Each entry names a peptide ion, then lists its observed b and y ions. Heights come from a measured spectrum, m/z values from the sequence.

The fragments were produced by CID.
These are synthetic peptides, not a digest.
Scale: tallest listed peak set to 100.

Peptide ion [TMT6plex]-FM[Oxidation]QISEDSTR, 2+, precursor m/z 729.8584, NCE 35
'276.167': 3 (y2)
'363.199': 98 (y3)
'377.239': 16 (b1)
'478.226': 30 (y4)
'524.274': 5 (b2)
'541.743': 2 (y9^2)
'607.268': 4 (y5)
'652.333': 13 (b3)
'694.300': 18 (y6)
'765.417': 25 (b4)
'807.384': 11 (y7)
'852.449': 8 (b5)
'935.443': 13 (y8)
'981.491': 28 (b6)
'1082.478': 14 (y9)
'1096.518': 100 (b7)
'1183.550': 9 (b8)
'1284.598': 12 (b9)

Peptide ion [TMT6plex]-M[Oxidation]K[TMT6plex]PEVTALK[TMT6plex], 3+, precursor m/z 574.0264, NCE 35
'188.642': 2 (y1^2)
'245.184': 1 (y2^2)
'331.226': 2 (y4^2)
'367.735': 26 (b2^2)
'376.276': 41 (y1)
'377.206': 15 (b1)
'416.262': 2 (b3^2)
'445.281': 1 (y6^2)
'480.783': 100 (b4^2)
'489.360': 41 (y2)
'493.808': 5 (y7^2)
'530.317': 34 (b5^2)
'560.397': 39 (y3)
'580.841': 9 (b6^2)
'616.360': 38 (b7^2)
'661.445': 59 (y4)
'672.437': 32 (y8^2)
'672.902': 48 (b8^2)
'734.464': 2 (b2)
'760.513': 61 (y5)
'889.556': 2 (y6)
'960.559': 1 (b4)
'986.608': 29 (y7)

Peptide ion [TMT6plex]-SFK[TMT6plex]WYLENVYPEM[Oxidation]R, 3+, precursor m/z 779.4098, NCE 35
'322.154': 1 (y2)
'504.308': 1 (b4^2)
'548.250': 1 (y4)
'585.839': 4 (b5^2)
'642.381': 4 (b6^2)
'706.903': 6 (b7^2)
'711.313': 2 (y5)
'758.350': 100 (y11^2)
'763.924': 4 (b8^2)
'813.458': 10 (b9^2)
'894.990': 5 (b10^2)
'924.424': 2 (y7)
'1008.038': 8 (b12^2)
'1053.467': 1 (y8)
'1081.555': 1 (b13^2)

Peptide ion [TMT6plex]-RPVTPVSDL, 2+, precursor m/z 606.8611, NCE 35
'247.129': 1 (y2)
'334.161': 2 (y3)
'342.224': 2 (b4^2)
'386.271': 4 (b1)
'390.750': 2 (b5^2)
'440.284': 7 (b6^2)
'483.800': 10 (b7^2)
'530.282': 8 (y5)
'541.314': 100 (b8^2)
'582.393': 3 (b3)
'631.330': 2 (y6)
'683.440': 4 (b4)
'827.451': 2 (y8)
'879.561': 7 (b6)
'966.593': 2 (b7)

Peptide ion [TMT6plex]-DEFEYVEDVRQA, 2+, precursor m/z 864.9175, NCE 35
'345.197': 11 (b1)
'374.215': 3 (y3)
'473.283': 100 (y4)
'474.240': 68 (b2)
'588.310': 8 (y5)
'621.308': 6 (b3)
'628.301': 1 (y10^2)
'692.823': 2 (y11^2)
'717.353': 4 (y6)
'750.351': 30 (b4)
'756.364': 34 (b10^2)
'816.421': 5 (y7)
'913.414': 16 (b5)
'979.484': 10 (y8)
'1012.482': 10 (b6)
'1108.527': 3 (y9)
'1141.525': 9 (b7)
'1255.595': 6 (y10)
'1256.552': 61 (b8)
'1355.620': 2 (b9)
'1384.638': 2 (y11)

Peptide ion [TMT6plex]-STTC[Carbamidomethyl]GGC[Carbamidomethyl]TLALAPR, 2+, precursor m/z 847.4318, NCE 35
'272.172': 20 (y2)
'317.202': 29 (b1)
'343.209': 30 (y3)
'418.250': 20 (b2)
'456.293': 22 (y4)
'519.298': 35 (b3)
'527.330': 45 (y5)
'588.287': 10 (y11^2)
'640.414': 27 (y6)
'679.328': 45 (b4)
'689.334': 2 (y13^2)
'736.350': 26 (b5)
'741.462': 27 (y7)
'793.371': 55 (b6)
'901.492': 25 (y8)
'953.402': 24 (b7)
'958.514': 32 (y9)
'1015.535': 100 (y10)
'1054.449': 53 (b8)
'1167.534': 56 (b9)
'1175.566': 97 (y11)
'1238.571': 86 (b10)
'1276.614': 80 (y12)
'1351.655': 95 (b11)
'1377.661': 71 (y13)
'1422.692': 79 (b12)
'1519.745': 8 (b13)

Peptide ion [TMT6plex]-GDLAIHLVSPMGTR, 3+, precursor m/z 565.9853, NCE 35
'175.119': 2 (y1)
'287.192': 1 (b1)
'333.188': 3 (y3)
'402.219': 10 (b2)
'418.745': 100 (b6^2)
'430.737': 1 (y8^2)
'475.287': 71 (b7^2)
'499.266': 53 (y9^2)
'515.303': 6 (b3)
'524.821': 41 (b8^2)
'555.808': 3 (y10^2)
'561.281': 69 (y5)
'586.340': 10 (b4)
'591.327': 14 (y11^2)
'616.864': 1 (b10^2)
'648.313': 40 (y6)
'682.384': 2 (b11^2)
'699.424': 51 (b5)
'710.895': 1 (b12^2)
'747.382': 35 (y7)
'761.418': 2 (b13^2)
'836.483': 6 (b6)
'860.466': 15 (y8)
'997.525': 2 (y9)